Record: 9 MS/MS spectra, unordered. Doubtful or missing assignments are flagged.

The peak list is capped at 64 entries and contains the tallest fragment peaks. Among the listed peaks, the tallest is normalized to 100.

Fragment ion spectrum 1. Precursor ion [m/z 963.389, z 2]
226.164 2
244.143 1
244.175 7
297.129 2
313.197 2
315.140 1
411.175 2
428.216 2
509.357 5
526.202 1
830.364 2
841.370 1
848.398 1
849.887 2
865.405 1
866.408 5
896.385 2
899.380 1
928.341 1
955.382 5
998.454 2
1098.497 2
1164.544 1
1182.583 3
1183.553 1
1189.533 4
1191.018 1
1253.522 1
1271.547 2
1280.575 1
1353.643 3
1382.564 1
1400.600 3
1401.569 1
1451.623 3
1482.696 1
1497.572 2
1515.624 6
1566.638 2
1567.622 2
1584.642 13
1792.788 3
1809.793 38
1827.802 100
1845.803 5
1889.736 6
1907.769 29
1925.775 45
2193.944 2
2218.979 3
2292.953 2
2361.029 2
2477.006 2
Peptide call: ESEEGNPVRGSEEDS(+79.97)PK [very strong, 99%]
PTMs: phosphorylation on S15 | Chemical formula: C73H117N22O37P | Share of listed intensity explained: 32% | Stretches of unproven order: E1-E4, G5-N6, V8-R9, G10-E12, P16-K17
What each peak is: 244.175 [y2], 313.197 [y3-H3PO4], 411.175 [y3], 428.216 [y4-H3PO4], 526.202 [y4], 830.364 [y8-H3PO4], 841.370 [b16-H3PO4++], 849.887 [y16-H3PO4++], 928.341 [y8], 998.454 [b9], 1182.583 [y11-H3PO4], 1183.553 [y10], 1253.522 [b12-H2O], 1271.547 [b12], 1280.575 [y11], 1353.643 [y13-H3PO4], 1382.564 [b13-H2O], 1400.600 [b13], 1451.623 [y13], 1482.696 [y14-H3PO4], 1497.572 [b14-H2O], 1515.624 [b14], 1584.642 [b15-H3PO4], 1925.775 [p]

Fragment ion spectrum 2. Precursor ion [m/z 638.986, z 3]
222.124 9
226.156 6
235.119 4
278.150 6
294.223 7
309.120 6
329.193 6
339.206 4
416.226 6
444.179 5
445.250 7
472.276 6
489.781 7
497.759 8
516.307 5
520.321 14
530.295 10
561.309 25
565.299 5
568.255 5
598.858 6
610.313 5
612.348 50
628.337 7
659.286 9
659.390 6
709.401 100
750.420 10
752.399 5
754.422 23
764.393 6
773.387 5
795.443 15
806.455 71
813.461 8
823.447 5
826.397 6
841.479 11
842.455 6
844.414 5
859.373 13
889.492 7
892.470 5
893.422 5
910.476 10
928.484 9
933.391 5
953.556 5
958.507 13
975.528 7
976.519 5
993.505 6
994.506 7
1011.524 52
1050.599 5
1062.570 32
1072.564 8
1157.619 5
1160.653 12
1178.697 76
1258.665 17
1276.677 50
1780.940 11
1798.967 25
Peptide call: LRELAGNSST(+79.97)PPPVSPGR [strong, 85%]
PTMs: phosphorylation on T10 | Chemical formula: C78H132N25O29P | Share of listed intensity explained: 39% | Stretches of unproven order: L1-N7, P13-V14, P16-R18
What each peak is: 329.193 [y3], 416.226 [y4], 445.250 [y9-H3PO4++], 612.348 [y6], 709.401 [y7], 754.422 [b7], 806.455 [y8], 823.447 [b8-H2O], 889.492 [y9-H3PO4], 910.476 [b9-H2O], 928.484 [b9], 976.519 [y10-H3PO4], 1011.524 [b10-H3PO4]

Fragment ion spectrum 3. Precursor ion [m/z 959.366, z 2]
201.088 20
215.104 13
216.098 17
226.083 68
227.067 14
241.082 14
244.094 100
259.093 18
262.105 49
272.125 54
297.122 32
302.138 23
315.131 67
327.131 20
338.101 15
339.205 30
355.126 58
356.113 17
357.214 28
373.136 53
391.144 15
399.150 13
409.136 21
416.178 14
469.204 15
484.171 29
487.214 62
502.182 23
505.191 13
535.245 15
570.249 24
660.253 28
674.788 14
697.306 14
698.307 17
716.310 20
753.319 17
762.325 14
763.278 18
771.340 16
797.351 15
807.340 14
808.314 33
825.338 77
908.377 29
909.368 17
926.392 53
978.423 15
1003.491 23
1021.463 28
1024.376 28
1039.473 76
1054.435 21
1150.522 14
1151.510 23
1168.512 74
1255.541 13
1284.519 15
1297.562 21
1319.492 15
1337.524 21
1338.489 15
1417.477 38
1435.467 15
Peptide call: TAENATS(+79.97)GETLEENEAGD [weak, 40%] / TAENATSGET(+79.97)LEENEAGD [very weak, 25%] / TAENAT(+79.97)SGETLEENEAGD [very weak, 25%]
What each peak is (top candidate): 244.094 [y3-H2O], 262.105 [y3], 297.122 [internal AEN-H2O], 302.138 [b3], 315.131 [internal AEN], 373.136 [y4-H2O], 391.144 [y4], 399.150 [b4-NH3], 416.178 [b4], 469.204 [b5-H2O], 487.214 [b5], 502.182 [internal EENE], 505.191 [y5], 570.249 [b6-H2O], 763.278 [y7], 1024.376 [b10-H2O], 1284.519 [b12]

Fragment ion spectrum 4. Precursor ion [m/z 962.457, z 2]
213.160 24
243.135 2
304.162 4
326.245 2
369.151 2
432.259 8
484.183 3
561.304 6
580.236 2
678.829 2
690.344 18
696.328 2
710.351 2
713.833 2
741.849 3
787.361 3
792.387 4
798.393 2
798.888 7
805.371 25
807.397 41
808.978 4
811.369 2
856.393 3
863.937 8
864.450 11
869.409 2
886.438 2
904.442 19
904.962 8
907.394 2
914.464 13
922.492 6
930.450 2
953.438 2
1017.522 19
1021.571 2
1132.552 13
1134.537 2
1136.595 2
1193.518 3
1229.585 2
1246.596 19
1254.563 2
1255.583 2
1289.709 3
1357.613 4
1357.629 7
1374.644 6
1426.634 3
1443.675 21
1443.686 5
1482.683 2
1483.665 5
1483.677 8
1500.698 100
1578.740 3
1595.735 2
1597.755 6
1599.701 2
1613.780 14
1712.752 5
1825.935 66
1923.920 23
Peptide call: VLIGS(+79.97)QNDLVDEEKER [very strong, 99%]
PTMs: phosphorylation on S5 | Chemical formula: C77H131N22O33P | Share of listed intensity explained: 69% | Stretches of unproven order: V1-L2, G4-S5, E15-R16
What each peak is: 213.160 [b2], 304.162 [y2], 326.245 [b3], 432.259 [y3], 561.304 [y4], 678.829 [y11-H2O++], 690.344 [y5], 787.361 [y6-H2O], 805.371 [y6], 807.397 [y14-H3PO4++], 856.393 [y14++], 863.937 [y15-H3PO4++], 864.450 [y15-H3PO4++ isotope], 886.438 [y7-H2O], 904.442 [y7], 907.394 [b8], 922.492 [b9-H3PO4], 1017.522 [y8], 1021.571 [b10-H3PO4], 1132.552 [y9], 1136.595 [b11-H3PO4], 1229.585 [y10-NH3], 1246.596 [y10], 1357.629 [y11-NH3], 1374.644 [y11], 1443.675 [y12-H3PO4], 1500.698 [y13-H3PO4], 1613.780 [y14-H3PO4], 1923.920 [p]

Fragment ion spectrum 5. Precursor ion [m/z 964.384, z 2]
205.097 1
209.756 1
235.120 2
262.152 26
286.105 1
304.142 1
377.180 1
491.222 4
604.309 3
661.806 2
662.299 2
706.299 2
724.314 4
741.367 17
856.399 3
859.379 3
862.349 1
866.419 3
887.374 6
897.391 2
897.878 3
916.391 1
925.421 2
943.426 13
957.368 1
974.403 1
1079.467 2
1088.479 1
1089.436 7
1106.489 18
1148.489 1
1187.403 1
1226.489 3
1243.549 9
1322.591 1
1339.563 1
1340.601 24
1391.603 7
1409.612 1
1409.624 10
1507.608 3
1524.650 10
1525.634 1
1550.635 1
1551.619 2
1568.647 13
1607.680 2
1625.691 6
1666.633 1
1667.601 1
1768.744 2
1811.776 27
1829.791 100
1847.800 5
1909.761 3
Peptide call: GFTDS(+79.97)PHYSDHLNDSR [very strong, 98%]
PTMs: phosphorylation on S5 | Chemical formula: C78H111N24O32P | Share of listed intensity explained: 54% | Stretches of unproven order: G1-F2, T3-D4, S15-R16
What each peak is: 205.097 [b2], 235.120 [internal PH], 262.152 [y2], 377.180 [y3], 491.222 [y4], 604.309 [y5], 661.806 [y11-H2O++], 662.299 [y11-NH3++], 724.314 [b7-H3PO4], 741.367 [y6], 856.399 [y7], 862.349 [y14++], 887.374 [b8-H3PO4], 925.421 [y8-H2O], 943.426 [y8], 974.403 [b9-H3PO4], 1088.479 [y9-H2O], 1089.436 [b10-H3PO4], 1106.489 [y9], 1187.403 [b10], 1226.489 [b11-H3PO4], 1243.549 [y10], 1322.591 [y11-H2O], 1339.563 [b12-H3PO4], 1340.601 [y11], 1409.624 [y12-H3PO4], 1507.608 [y12], 1524.650 [y13-H3PO4], 1525.634 [y13-H3PO4 isotope], 1568.647 [b14-H3PO4], 1625.691 [y14-H3PO4], 1666.633 [b14]

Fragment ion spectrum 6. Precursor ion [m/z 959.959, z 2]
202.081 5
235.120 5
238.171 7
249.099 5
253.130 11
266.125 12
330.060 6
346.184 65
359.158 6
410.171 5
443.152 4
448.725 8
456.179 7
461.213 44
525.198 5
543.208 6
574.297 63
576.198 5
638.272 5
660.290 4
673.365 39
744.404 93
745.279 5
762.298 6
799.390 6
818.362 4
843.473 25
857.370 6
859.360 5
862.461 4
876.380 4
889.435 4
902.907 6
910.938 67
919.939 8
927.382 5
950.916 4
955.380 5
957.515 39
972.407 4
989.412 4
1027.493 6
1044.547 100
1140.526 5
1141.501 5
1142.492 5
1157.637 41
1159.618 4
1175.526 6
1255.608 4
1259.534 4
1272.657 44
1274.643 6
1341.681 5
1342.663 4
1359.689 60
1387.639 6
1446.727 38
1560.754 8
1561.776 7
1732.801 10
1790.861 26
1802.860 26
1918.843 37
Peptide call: SVGDNSSDLSNVAVIDGNR [very strong, 99%]
PTMs: none | Chemical formula: C76H127N25O33 | Share of listed intensity explained: 67% | Stretches of unproven order: S1-V2, G3-D4, G17-R19
What each peak is: 202.081 [internal NS], 346.184 [y3], 359.158 [b4], 456.179 [b5-NH3], 461.213 [y4], 543.208 [b6-NH3], 574.297 [y5], 673.365 [y6], 744.404 [y7], 762.298 [b8], 843.473 [y8], 857.370 [b9-H2O], 957.515 [y9], 1044.547 [y10], 1157.637 [y11], 1175.526 [b12], 1272.657 [y12], 1341.681 [y13-H2O], 1342.663 [y13-NH3], 1359.689 [y13], 1446.727 [y14], 1560.754 [y15], 1561.776 [y15 isotope], 1732.801 [y17]

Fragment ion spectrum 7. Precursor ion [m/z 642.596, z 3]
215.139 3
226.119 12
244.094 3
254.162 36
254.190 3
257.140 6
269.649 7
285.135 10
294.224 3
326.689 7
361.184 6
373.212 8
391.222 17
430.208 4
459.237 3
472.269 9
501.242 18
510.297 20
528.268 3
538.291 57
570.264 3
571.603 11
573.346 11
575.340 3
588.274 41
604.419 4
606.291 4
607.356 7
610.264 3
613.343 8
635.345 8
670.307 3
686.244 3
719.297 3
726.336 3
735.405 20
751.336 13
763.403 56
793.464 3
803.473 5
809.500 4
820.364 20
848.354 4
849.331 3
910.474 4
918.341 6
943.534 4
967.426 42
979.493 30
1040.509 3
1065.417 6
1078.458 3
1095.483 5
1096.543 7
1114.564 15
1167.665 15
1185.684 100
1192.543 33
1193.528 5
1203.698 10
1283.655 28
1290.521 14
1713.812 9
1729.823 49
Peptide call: RPHFPQFS(+79.97)YSAS(+79.97)GRE [strong, 85%] / RPHFPQFS(+79.97)YS(+79.97)ASGRE [very weak, 10%]
PTMs: phosphorylation on S8 and phosphorylation on S12 | Chemical formula: C79H114N24O29P2 | Share of listed intensity explained: 44% | Stretches of unproven order: R1-P2, S8-Y9, S10-S12, G13-E15
What each peak is (top candidate): 254.162 [b2], 269.649 [b4++], 361.184 [y3], 373.212 [b3-H2O], 391.222 [b3], 430.208 [y4-H3PO4], 501.242 [y5-H3PO4], 510.297 [a4], 538.291 [b4], 588.274 [y6-H3PO4], 607.356 [a5], 635.345 [b5], 686.244 [y6], 719.297 [y12-H3PO4++], 735.405 [a6], 751.336 [y7-H3PO4], 763.403 [b6], 910.474 [b7], 918.341 [y8-H3PO4], 979.493 [b8-H3PO4], 1065.417 [y9-H3PO4], 1290.521 [y11-H3PO4]

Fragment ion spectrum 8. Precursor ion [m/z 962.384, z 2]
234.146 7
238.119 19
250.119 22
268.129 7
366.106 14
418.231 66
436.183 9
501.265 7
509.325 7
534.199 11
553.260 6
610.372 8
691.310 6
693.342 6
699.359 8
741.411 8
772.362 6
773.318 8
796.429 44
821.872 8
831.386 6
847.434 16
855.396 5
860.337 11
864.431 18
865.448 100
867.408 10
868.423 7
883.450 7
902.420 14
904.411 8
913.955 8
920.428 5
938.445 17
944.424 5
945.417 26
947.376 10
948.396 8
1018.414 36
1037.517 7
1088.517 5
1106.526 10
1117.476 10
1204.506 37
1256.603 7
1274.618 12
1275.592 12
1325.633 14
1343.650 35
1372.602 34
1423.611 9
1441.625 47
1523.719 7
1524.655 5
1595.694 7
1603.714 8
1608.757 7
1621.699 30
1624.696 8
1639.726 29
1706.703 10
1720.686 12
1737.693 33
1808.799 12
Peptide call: DAPTS(+79.97)PASVASSSST(+79.97)PSSK [weak, 50%] / DAPTS(+79.97)PASVASS(+79.97)SSTPSSK [very weak, 15%] / DAPT(+79.97)SPASVASSSST(+79.97)PSSK [very weak, 10%]
What each peak is (top candidate): 234.146 [y2], 366.106 [internal PTS(+79.97)], 418.231 [y4], 501.265 [y5-H3PO4], 534.199 [internal PTS(+79.97)PA], 773.318 [y7], 860.337 [y8], 920.428 [y10-H3PO4], 947.376 [y9], 1018.414 [y10], 1106.526 [y12-H3PO4], 1117.476 [y11], 1204.506 [y12], 1274.618 [y14-H3PO4], 1372.602 [y14], 1441.625 [y15-H3PO4], 1639.726 [y17-H3PO4], 1720.686 [y17-NH3], 1737.693 [y17]

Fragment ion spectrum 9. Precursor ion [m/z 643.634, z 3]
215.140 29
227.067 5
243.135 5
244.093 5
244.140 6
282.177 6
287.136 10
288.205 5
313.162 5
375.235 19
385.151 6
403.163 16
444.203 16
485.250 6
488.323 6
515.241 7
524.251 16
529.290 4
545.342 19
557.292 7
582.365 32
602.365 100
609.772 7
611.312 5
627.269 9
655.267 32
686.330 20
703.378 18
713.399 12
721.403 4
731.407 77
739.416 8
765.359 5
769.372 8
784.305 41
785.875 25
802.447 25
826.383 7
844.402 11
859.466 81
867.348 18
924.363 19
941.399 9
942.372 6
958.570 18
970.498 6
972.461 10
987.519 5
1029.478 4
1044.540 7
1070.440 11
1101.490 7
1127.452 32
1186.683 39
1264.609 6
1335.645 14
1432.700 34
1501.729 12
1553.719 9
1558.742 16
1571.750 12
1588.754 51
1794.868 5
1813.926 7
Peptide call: RSS(+79.97)MIETGQGAEGGLSLR [moderate, 75%] / RS(+79.97)SMIETGQGAEGGLSLR [very weak, 25%]
What each peak is (top candidate): 215.140 [internal IE-CO], 243.135 [internal IE], 244.093 [internal EGG], 244.140 [b2], 287.136 [internal TGQ], 288.205 [y2], 313.162 [b3-H3PO4], 375.235 [y3], 444.203 [b4-H3PO4], 485.250 [y10-H2O++], 488.323 [y4], 515.241 [b10-H3PO4++], 545.342 [y5], 557.292 [b5-H3PO4], 602.365 [y6], 627.269 [a5], 655.267 [b5], 686.330 [b6-H3PO4], 713.399 [y7-H2O], 731.407 [y7], 784.305 [b6], 802.447 [y8], 844.402 [b8-H3PO4], 859.466 [y9], 867.348 [b7-H2O], 924.363 [b8-H2O], 942.372 [b8], 970.498 [y10-NH3], 972.461 [b9-H3PO4], 987.519 [y10], 1029.478 [b10-H3PO4], 1044.540 [y11], 1070.440 [b9], 1127.452 [b10], 1501.729 [y15-NH3]

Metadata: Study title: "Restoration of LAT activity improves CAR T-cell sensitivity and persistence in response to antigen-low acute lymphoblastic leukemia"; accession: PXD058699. This one is from Homo sapiens. The study asks why CD22BBz CAR T-cells respond poorly to antigen-low leukemia, using SILAC phosphoproteomics. CD22BBz CAR Jurkat cells were co-incubated for 15 minutes with NALM6 cells expressing wild-type or low CD22. Heavy and light CAR-Jurkat cells were mixed per replicate, with label-flip in two of four replicates. The digestion used trypsin. Measurements were performed with Q Exactive HF-X as the instrument. Fragment m/z values are singly charged equivalents where a charge could be assigned, and as recorded otherwise.